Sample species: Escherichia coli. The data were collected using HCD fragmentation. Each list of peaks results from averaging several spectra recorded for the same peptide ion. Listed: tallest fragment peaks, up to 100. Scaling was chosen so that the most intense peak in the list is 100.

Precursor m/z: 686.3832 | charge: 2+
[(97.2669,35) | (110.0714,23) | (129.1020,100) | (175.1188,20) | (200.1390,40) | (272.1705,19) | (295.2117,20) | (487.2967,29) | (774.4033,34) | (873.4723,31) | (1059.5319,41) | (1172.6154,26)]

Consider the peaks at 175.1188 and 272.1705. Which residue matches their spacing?
The two peaks differ by 97.0517; this matches proline (P), residue mass 97.0528.

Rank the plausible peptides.
AKLGEVATDSKPR
Confidence: 99%

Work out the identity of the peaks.
  175.1188 y1
  200.1390 b2
  272.1705 y2
  295.2117 b3-H2O
  487.2967 y4
  774.4033 y7
  873.4723 y8
  1059.5319 y10
  1172.6154 y11

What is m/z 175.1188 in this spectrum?
m/z 175.1188 is labelled y1, which refers to the last residue (R), charge 1+.